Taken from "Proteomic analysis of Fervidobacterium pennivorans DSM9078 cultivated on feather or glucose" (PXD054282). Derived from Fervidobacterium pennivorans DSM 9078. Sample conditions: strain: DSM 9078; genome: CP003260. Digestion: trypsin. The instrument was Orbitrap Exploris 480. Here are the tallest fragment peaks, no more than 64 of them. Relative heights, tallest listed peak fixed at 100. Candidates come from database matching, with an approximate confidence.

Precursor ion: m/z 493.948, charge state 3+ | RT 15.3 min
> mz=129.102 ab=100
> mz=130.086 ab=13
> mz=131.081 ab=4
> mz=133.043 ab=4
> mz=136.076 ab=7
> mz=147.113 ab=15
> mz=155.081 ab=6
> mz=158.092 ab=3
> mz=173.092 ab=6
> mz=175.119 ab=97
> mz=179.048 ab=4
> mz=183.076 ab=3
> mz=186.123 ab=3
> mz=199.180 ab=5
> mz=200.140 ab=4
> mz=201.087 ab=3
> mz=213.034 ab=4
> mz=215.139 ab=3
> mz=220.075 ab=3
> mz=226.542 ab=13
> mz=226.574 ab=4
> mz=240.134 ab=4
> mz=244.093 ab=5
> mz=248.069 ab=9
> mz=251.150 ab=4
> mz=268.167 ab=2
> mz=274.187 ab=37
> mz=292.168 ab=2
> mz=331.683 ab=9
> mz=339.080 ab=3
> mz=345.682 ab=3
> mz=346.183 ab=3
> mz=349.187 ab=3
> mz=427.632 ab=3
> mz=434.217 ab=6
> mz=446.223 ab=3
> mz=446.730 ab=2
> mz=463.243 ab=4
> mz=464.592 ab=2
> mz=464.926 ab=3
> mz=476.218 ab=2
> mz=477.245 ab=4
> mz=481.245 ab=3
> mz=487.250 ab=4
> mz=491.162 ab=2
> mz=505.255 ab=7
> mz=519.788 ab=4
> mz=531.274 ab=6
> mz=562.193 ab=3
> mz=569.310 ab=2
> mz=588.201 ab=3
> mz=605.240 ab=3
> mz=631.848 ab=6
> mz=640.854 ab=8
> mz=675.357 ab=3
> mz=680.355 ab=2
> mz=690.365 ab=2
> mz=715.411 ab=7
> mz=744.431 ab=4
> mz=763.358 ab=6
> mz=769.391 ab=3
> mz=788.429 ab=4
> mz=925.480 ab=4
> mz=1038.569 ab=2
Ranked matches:
1. AKEILHENRIEK (confidence 0.90)
Matched intensity: 32%
Bond coverage: 5 of 11
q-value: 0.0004
Precursor neutral mass: 1478.822 Da
Order not shown by the fragments: A1-K2, E3-I4, E7-E11
Identified fragments: [(129.102, "y1-H2O"), (130.086, "y1-NH3"), (147.113, "y1"), (200.140, "b2"), (463.243, "y7^2+"), (519.788, "y8^2+"), (631.848, "y10-H2O^2+"), (640.854, "y10^2+"), (788.429, "y6"), (925.480, "y7"), (1038.569, "y8")]